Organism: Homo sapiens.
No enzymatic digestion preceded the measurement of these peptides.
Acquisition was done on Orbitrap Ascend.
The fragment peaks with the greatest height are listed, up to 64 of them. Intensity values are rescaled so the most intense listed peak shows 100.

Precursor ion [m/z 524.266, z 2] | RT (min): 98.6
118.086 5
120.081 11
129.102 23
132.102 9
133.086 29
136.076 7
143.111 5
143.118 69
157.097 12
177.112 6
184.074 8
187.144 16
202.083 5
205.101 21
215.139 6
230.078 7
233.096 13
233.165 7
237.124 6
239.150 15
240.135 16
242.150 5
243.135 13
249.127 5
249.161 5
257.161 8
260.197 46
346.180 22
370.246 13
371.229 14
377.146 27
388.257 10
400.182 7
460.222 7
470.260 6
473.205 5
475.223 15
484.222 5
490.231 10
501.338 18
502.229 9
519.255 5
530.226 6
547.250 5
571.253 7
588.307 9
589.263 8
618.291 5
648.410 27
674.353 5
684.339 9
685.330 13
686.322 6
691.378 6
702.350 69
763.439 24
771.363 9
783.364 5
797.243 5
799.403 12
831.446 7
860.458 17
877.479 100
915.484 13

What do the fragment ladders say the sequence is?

Neutral precursor mass: 1046.517 Da, from m/z 524.266 at charge 2+.

With water plus a proton (19.018) as the starting point, the y ladder from the C-terminus reads:
y1 118.086: +99.068 = V
y2 249.127: +131.041 = M
y4 460.222: +211.095 = possibly N + P
Step from the final y ion to the whole peptide (MH+): 587.30 = a gap, not read here

Reading from the N-terminal end, the b series starts at a proton (1.007):
b2 233.096: +232.089 = possibly M + T
b3 346.180: +113.084 = L/I
b4 475.223: +129.043 = E
b5 588.307: +113.084 = L/I
b6 702.350: +114.043 = N
b7 799.403: +97.053 = P
Step from the final b ion to the whole peptide (MH+ - H2O): 230.11 = possibly M + V

So far the sequence reads {232.089}LELNPMV, with masses in place of the unread parts. L is written for L/I.

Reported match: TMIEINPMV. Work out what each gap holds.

232.089 Da is TM, whose residues add up to 232.088.
Whole peptide: calculated 1046.514 Da, measured 1046.517.

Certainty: secure, 99%
Marked peaks:
- y1, 118.086
- a2, 205.101
- b2, 233.096
- y2, 249.127
- b3, 346.180
- y4, 460.222
- internal-IEIN, 470.260
- b4, 475.223
- b5, 588.307
- a6, 674.353
- b6-H2O, 684.339
- b6-NH3, 685.330
- b6, 702.350
- b7, 799.403
Probable co-eluting peptide: GLNDFIQKI/2 at m/z 524.30, with y1 132.102, y2 260.197, y3 388.257, b4 400.182, y4 501.338, b5 547.250, y5 648.410, y6 763.439, y7 877.479